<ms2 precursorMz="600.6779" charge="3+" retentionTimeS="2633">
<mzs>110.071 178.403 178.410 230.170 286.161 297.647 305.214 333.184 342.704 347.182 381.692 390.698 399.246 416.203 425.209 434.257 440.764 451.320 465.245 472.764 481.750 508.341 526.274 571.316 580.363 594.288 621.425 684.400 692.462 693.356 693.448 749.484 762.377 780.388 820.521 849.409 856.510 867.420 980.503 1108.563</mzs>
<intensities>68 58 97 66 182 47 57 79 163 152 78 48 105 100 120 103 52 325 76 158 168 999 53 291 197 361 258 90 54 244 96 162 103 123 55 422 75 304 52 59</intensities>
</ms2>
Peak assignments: tag ion (305.214); y1 (451.320); b1 (465.245); y2 (508.341); b2 (594.288); y3 (621.425); y4 (692.462); b3 (693.356); y5 (749.484); b4-H2O (762.377); b4 (780.388); y6 (820.521); b5-H2O (849.409); b5 (867.420); b6 (980.503); b8 (1108.563)
Best candidate: [+304.2071]-C[+57.0215]EVSSLAGALGK[+304.2071]
Probability: 0.99
Other candidates: none
Modifications: a TMTpro tag on the N-terminus, carbamidomethylation on C1 and a TMTpro tag on K12
Monoisotopic mass: 1799.0108 Da
Precursor error: +0.6 ppm
Matched intensity: 58%
Cleavages seen: 11 of 11
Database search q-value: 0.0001
Protein: Nucleolar protein 11 (NOL11, Q9H8H0)
Location: 333-344
Taxon: Homo sapiens
Precursor neutral mass: 1799.012 Da

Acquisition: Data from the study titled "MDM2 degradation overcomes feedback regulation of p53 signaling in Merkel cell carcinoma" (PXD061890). The biological material was derived from Homo sapiens. Digestion: trypsin. Instrument used: Orbitrap Fusion Lumos. Fragmentation used: HCD.